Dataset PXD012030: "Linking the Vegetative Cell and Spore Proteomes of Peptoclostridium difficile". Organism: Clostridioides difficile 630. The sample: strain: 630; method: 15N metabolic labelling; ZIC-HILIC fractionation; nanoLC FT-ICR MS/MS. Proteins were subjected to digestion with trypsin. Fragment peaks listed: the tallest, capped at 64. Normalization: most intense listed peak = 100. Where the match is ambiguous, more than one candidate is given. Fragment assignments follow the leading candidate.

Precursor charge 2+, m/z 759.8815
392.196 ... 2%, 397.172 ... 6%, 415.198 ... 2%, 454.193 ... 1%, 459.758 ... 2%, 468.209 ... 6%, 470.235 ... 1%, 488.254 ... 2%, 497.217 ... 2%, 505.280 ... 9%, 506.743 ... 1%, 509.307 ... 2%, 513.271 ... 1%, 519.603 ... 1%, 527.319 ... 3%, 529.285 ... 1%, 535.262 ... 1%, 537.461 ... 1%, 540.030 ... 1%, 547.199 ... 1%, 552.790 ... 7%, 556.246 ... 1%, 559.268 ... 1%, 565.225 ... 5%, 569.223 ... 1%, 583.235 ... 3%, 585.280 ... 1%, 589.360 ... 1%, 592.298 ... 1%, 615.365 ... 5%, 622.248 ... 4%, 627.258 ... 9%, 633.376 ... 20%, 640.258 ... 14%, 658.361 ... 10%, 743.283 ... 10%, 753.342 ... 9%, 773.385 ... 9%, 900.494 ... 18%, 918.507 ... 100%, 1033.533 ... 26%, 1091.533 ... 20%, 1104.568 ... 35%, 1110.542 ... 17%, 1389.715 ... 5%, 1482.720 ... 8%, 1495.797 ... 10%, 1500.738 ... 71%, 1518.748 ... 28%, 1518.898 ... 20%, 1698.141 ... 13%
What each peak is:
* 392.196 = y3
* 397.172 = b4-H2O
* 459.758 = y8++
* 468.209 = b5-H2O
* 488.254 = y4-NH3
* 505.280 = y4
* 552.790 = y10++
* 583.235 = b6-H2O
* 633.376 = y5
* 640.258 = b7-H2O
* 753.342 = b8-H2O
* 900.494 = y8-H2O
* 918.507 = y8
* 1033.533 = y9
* 1104.568 = y10
* 1389.715 = y13
* 1518.748 = prec
Rank 1: EGLDADGLDKLMNK
Est. probability: 0.99
Mods: none | Chemical formula: C63H107N17O24S | Error: +5.8 ppm | Explained intensity: 55% | Bonds covered: 7 of 13 | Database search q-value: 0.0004 | Source protein: Acetate kinase (ackA, Q18B36) | Protein's organism: Clostridioides difficile